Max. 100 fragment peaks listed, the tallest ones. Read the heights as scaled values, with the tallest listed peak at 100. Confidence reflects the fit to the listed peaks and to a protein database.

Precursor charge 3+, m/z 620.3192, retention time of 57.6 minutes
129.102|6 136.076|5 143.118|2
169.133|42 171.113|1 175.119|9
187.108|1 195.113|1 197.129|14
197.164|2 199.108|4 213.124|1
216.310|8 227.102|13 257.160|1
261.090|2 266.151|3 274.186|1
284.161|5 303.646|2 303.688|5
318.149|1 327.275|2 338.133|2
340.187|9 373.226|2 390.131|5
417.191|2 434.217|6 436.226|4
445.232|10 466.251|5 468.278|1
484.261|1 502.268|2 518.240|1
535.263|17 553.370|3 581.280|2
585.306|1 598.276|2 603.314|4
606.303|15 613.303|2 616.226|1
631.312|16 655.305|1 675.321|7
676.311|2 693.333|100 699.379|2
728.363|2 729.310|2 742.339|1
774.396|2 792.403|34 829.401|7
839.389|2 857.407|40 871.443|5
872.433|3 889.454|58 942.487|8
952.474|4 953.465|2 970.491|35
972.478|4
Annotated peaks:
169.133  int(PV-CO)
175.119  y1
187.108  int(VS)
197.129  int(PV)
199.108  int(EP-CO)
227.102  int(EP)
257.160  y2-NH3
261.090  int(ME)
266.151  int(PVS-H2O)
274.186  y2
284.161  int(PVS)
340.187  int(PEL)
373.226  b3
390.131  int(MEE)
417.191  y3-NH3
434.217  y3
436.226  y8-H2O^2
445.232  y8^2
484.261  b4-H2O
502.268  b4
518.240  y4-NH3
535.263  y4
603.314  a5
606.303  y5
613.303  b5-H2O
631.312  b5
675.321  y6-H2O
676.311  y6-NH3
693.333  y6
728.363  b6
774.396  y7-H2O
792.403  y7
839.389  b7-H2O
857.407  b7
871.443  y8-H2O
872.433  y8-NH3
889.454  y8
952.474  b8-H2O
953.465  b8-NH3
970.491  b8
Possible peptides:
1. KIMEEPELPVSATC(cam)VR - 99%
Modifications: carbamidomethylation on C14
Elemental formula: C79H135N21O26S2
Monoisotopic mass: 1857.9329 Da
Intensity explained: 86%
Backbone bonds with an ion: 13 of 15
Organism: Streptococcus mutans
Neutral mass: 1857.936 Da
Order taken from the database: K1-M3

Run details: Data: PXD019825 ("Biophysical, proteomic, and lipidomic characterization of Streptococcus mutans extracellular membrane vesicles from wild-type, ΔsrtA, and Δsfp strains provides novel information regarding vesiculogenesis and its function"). Species of origin: Streptococcus mutans serotype C. Recorded for this sample: material: cytoplasmic membrane; medium: Terleckyj defined medium; genotype: wild type. Digestion was done with trypsin. The instrument was Q Exactive HF.